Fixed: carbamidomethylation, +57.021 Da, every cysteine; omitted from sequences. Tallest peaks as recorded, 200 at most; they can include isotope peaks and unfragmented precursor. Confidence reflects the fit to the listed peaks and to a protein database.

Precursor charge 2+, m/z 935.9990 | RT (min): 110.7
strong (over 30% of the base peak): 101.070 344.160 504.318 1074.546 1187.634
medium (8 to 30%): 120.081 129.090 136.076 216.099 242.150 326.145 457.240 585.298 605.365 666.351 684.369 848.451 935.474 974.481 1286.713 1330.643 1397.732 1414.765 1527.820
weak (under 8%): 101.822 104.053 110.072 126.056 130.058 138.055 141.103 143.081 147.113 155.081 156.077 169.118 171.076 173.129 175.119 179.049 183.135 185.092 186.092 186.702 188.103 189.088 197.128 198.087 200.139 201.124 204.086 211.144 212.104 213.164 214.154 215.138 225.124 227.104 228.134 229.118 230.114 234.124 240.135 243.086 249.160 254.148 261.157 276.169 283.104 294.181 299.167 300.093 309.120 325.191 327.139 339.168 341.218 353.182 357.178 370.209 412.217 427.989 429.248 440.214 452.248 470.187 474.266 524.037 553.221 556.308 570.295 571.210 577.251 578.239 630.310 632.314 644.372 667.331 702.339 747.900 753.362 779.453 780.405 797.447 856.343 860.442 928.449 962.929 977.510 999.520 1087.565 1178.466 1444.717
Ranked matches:
1. NTQIQVLPEGGETPIFK, probability 0.99
Mods: none; Chemical formula: C84H135N21O27; Intensity explained: 62%; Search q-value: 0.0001; From protein: Scinderin (SCIN, Q9Y6U3); Taxon: Homo sapiens; Measured neutral mass: 1869.983 Da; Stretches of unproven order: N1-T2, P8-E9, G10-E12, P14-I15
What each peak is: imm Q (101.070), imm F (120.081), y1 (147.113), a2 (188.103), b2-H2O (198.087), int. QV-CO (200.139), int. LP (211.144), int. TQ-H2O (212.104), int. QI-CO (214.154), b2 (216.099), int. PE (227.104), int. QV (228.134), int. TQ (230.114), int. QI (242.150), int. IF (261.157), y2-H2O (276.169), y2 (294.181), b3-H2O (326.145), int. IQV (341.218), b3 (344.160), int. QIQ (370.209), a4 (429.248), b4-NH3 (440.214), b4 (457.240), int. PEGGE (470.187), y4 (504.318), b5 (585.298), y5 (605.365), b6-H2O (666.351), b6 (684.369), b7 (797.447), y8 (848.451), y10 (1074.546), y11 (1187.634), y12 (1286.713), y13-NH3 (1397.732), y13 (1414.765)

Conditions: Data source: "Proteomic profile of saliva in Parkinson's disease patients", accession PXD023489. The material is from Homo sapiens. Experimental condition: material: saliva. Cleaved with trypsin. The experiment used Q Exactive as its mass spectrometer.